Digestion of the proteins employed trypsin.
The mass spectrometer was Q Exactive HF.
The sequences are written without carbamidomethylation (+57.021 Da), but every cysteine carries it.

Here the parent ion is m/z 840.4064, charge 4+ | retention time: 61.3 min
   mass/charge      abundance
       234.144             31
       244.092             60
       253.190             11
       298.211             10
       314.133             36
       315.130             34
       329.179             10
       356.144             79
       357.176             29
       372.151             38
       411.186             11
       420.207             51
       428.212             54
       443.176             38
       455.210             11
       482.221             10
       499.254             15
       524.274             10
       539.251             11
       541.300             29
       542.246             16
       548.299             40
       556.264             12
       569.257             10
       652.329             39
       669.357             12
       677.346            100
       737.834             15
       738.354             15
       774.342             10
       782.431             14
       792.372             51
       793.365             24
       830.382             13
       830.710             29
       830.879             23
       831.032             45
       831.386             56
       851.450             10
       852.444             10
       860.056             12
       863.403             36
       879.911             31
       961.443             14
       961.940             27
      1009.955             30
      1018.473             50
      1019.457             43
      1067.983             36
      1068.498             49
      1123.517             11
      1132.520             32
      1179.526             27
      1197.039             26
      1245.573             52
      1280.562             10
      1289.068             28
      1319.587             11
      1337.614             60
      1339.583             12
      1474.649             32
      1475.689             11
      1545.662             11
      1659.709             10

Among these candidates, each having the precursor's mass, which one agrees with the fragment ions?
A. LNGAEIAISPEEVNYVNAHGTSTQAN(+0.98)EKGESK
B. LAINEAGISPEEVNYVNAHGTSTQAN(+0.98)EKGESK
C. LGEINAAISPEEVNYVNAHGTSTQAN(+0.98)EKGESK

LAINEAGISPEEVNYVNAHGTSTQAN(+0.98)EKGESK, option B. Per candidate, the matched b and y ions number 22 for A, 24 for B and 22 for C.

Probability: 99%
Assigned peaks: y2 (234.144); y4 (420.207); y5 (548.299); y6 (677.346); y7 (792.372); y8 (863.403); y11 (1179.526); y13 (1337.614); y14 (1474.649); y14^2 (737.834); y16^2 (830.382); y17^2 (879.911); y18^2 (961.443); y19^2 (1018.473); y20^2 (1067.983); y21^2 (1132.520); y22^2 (1197.039); y23^2 (1245.573); y23^3 (830.710); y24^2 (1289.068); b3 (298.211); b5 (541.300); b7 (669.357); b8 (782.431); y13-H2O (1319.587); y19-NH3^2 (1009.955); y21-H2O^2 (1123.517); y24-NH3^2 (1280.562); b5-NH3 (524.274); b7-NH3 (652.329); b9-H2O (851.450); b9-NH3 (852.444); internal-NE (244.092); internal-SPE (314.133); internal-NEA (315.130); internal-AGIS (329.179); internal-PEE (356.144); internal-INE (357.176); internal-NEAG (372.151); internal-AINE (428.212); internal-SPEE (443.176); internal-PEEV (455.210); internal-PEEVN (569.257); y16^2 isotope (830.879); y18^2 isotope (961.940)